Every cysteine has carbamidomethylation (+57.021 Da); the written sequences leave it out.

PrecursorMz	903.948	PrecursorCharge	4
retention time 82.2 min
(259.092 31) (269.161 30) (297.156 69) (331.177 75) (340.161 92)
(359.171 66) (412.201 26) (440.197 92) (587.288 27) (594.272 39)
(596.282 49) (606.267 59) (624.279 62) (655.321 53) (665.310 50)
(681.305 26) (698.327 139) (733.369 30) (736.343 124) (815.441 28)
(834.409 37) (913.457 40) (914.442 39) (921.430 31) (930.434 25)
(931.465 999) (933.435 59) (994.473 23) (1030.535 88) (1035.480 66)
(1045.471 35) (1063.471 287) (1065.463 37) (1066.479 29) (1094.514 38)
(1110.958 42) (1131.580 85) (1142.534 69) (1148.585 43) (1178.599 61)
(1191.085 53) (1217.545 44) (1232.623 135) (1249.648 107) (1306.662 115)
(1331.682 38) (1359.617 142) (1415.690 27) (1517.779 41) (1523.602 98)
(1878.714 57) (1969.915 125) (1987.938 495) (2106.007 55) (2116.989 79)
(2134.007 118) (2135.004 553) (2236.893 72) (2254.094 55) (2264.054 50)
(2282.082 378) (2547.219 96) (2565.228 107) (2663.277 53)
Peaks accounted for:
* 340.16 = internal NAGP
* 733.37 = y6
* 834.41 = y7
* 913.46 = y8-H2O
* 914.44 = y8-NH3
* 921.43 = b19-H2O++
* 930.43 = b19++
* 931.47 = y8
* 994.47 = b20++
* 1030.54 = y9
* 1131.58 = y10
* 1178.60 = b11
* 1191.09 = b23++
* 1232.62 = y11
* 1249.65 = b12
* 1306.66 = b13
* 1331.68 = y12
* 1517.78 = b15
* 1969.92 = b20-H2O
* 1987.94 = b20
* 2116.99 = b21-H2O
* 2135.00 = b21
* 2254.09 = a22
* 2264.05 = b22-H2O
* 2282.08 = b22
* 2565.23 = b25-H2O
First choice: HTRPGLLSMANAGPNTN(-17.03)GSQFFVTTVPTSWLDGR
Posterior probability: 0.25
Could also be: HTRPGLLSMANAGPN(-17.03)TNGSQFFVTTVPTSWLDGR, 0.10
Measured neutral mass: 3611.763 Da

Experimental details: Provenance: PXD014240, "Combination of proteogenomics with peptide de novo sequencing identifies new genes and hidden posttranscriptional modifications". Taxon: Sordaria macrospora. Conditions of this sample: strain: R19027 (wild type); genotype: wild type; genome: PRJNA391581; material: mycelium; time: 7 days; medium: BMM liquid medium; method: trypsin digestion, pH 8. Protease used: trypsin.